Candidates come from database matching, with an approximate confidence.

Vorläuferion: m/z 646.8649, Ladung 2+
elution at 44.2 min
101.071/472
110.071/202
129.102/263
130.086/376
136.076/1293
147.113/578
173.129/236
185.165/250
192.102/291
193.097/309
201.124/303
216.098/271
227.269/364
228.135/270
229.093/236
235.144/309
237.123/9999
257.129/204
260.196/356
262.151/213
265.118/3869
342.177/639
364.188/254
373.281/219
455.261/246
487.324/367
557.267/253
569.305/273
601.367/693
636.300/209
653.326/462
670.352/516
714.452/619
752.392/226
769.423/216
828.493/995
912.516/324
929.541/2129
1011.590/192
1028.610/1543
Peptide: TYVTNLNNLIK - firm
Precursor mass error: +1.3 ppm
Explained intensity: 85%
Observed mass: 1291.715 Da
Assigned peaks:
| m/z | ion |
|---|---|
| 129.10 | y1-H2O |
| 130.09 | y1-NH3 |
| 136.08 | imm(Y) |
| 147.11 | y1 |
| 173.13 | internal VT-CO |
| 201.12 | internal VT |
| 216.10 | internal TN |
| 228.14 | internal NL |
| 229.09 | internal NN |
| 237.12 | a2 |
| 260.20 | y2 |
| 265.12 | b2 |
| 342.18 | internal NLN |
| 364.19 | b3 |
| 373.28 | y3 |
| 455.26 | internal LNNL |
| 487.32 | y4 |
| 601.37 | y5 |
| 714.45 | y6 |
| 828.49 | y7 |
| 912.52 | y8-NH3 |
| 929.54 | y8 |
| 1011.59 | y9-NH3 |
| 1028.61 | y9 |

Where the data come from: Digestion: trypsin. The fragmentation method was HCD.